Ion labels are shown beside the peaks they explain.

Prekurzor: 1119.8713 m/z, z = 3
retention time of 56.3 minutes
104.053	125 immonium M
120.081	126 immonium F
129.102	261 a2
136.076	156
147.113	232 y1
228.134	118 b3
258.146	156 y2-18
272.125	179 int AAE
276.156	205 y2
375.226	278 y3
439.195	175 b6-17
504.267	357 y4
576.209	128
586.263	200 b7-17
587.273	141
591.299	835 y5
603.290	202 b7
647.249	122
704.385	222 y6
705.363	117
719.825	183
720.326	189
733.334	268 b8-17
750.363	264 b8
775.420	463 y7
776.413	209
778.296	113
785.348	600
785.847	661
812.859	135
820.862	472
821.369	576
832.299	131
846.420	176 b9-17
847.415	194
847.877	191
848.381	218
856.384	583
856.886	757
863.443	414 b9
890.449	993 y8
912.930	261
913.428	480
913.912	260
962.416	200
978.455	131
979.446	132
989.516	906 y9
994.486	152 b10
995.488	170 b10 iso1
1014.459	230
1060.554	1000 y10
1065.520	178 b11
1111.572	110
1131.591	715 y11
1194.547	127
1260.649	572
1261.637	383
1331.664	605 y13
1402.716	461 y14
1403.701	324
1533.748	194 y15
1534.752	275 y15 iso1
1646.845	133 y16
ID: GVAGGNFFIMAENNM[+15.9949]AALMAAEAAVDAISEVEK (firm, 98%)
PTMs: oxidation on M15
Formula: C144H229N37O49S3
Precursor mass error: +5.8 ppm
Explained intensity: 55%
Cleavages seen: 21 of 32
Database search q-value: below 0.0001
Source protein: Formylmethanofuran--tetrahydromethanopterin formyltransferase (ftr, Q6LWU5)
Residues: 163-195
Species: Methanococcus maripaludis

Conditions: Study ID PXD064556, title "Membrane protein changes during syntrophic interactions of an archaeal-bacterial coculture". The study's record names Nitratidesulfovibrio vulgaris str. Hildenborough and Methanococcus maripaludis S2. Sample details: treatment: monoculture; material: whole cells; medium: CCMA medium, anaerobic, 37 °C; time: stationary phase. Digestion enzyme: trypsin. Measured on Orbitrap Exploris 480 (HCD).